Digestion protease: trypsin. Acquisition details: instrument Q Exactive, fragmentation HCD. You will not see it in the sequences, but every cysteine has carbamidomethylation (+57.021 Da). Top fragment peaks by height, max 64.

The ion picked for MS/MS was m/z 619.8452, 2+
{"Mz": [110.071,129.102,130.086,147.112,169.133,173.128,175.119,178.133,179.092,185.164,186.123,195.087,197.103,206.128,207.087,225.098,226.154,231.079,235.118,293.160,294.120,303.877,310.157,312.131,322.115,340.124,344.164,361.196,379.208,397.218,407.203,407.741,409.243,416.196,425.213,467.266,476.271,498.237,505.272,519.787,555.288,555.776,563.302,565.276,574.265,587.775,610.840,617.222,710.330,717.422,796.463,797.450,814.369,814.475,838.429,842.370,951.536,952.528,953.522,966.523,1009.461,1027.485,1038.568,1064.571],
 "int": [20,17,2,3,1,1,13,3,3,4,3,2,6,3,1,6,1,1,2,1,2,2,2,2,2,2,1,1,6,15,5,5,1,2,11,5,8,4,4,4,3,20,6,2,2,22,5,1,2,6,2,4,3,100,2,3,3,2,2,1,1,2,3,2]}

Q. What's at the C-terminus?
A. It is arginine (R).

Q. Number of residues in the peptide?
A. 11 residues in total.

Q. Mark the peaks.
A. y7 (814.48) | imm. H (110.07) | a4 (397.22) | y1 (175.12) | b4 (425.21) | y8(2+) (476.27) | y6 (717.42) | SH internal (225.10) | SH-CO internal (197.10) | y10(2+) (563.30) | y7(2+) (407.74) | b4-H2O (407.20) | y8-H2O(2+) (467.27) | parent-H2O(2+) (610.84) | y4 (505.27) | y7-NH3 (797.45) | y9(2+) (519.79) | y9 (1038.57) | y8 (951.54) | y7-H2O (796.46) | b10 (1064.57) | SSH internal (312.13) | SSH-H2O internal (294.12) | HP internal (235.12) | SH-H2O internal (207.09) | a2 (173.13)

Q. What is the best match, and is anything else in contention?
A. LSSHPVLSKDR
Estimated confidence: 0.99

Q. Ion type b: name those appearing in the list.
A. b4 and b10.

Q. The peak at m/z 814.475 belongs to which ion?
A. The ion at m/z 814.475 is y7, corresponding to the last 7 residues (PVLSKDR), charge 1+.

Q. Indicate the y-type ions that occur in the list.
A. y1, y4, y6, y7, y8, y9 and y10.

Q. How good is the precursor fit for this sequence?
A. Calc. m/z 619.8462, error -1.6 ppm.